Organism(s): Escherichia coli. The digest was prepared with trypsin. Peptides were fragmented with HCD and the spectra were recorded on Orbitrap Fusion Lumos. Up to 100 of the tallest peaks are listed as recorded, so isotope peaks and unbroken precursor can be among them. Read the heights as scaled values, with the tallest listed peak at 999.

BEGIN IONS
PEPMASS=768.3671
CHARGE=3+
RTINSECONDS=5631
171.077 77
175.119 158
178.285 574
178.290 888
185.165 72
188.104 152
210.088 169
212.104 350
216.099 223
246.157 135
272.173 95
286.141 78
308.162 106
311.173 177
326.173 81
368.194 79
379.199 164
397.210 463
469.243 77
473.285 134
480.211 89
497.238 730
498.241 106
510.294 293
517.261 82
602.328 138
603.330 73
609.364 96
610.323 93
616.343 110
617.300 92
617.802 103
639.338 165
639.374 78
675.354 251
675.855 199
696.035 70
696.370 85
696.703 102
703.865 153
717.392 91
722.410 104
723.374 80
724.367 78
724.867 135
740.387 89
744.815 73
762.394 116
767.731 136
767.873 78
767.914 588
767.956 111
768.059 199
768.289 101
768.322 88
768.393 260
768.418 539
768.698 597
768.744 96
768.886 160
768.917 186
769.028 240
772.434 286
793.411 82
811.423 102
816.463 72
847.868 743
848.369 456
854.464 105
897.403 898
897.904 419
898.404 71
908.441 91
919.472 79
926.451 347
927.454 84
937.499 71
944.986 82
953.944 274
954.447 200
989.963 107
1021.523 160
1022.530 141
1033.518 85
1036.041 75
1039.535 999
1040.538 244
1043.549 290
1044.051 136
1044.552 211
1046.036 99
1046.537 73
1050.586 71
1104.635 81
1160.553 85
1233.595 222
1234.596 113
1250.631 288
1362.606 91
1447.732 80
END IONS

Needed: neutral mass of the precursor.
That works out to 2302.079 Da: (m/z − 1.00728) × 3.

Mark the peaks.
  1160.553 y10
  1362.606 y12 +DS
  847.868 y15^2+ +SNM
  897.403 y16^2+ +V
  953.944 y17^2+ +L
  326.173 b3 +(pyro)-QIT
  397.210 b4 +A
  510.294 b5 +L
  609.364 b6 +V
  308.162 b3-H2O
  379.199 b4-H2O
  793.411 b8-NH3
  848.369 y15^2+ isotope
  897.904 y16^2+ isotope
  898.404 y16^2+ 2nd isotope
  954.447 y17^2+ isotope

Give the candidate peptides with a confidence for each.
(pyro)-QITALVSNMDSLDWYNGAHGK (0.99)

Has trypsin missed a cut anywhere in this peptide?
None present.

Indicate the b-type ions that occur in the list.
b3, b4, b5 and b6.

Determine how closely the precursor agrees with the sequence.
Using the theoretical m/z of 768.3636, one obtains an error of +4.6 ppm.

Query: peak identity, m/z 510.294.
The peak at m/z 510.294 belongs to b5, i.e. the first 5 residues (QITAL), charge 1+.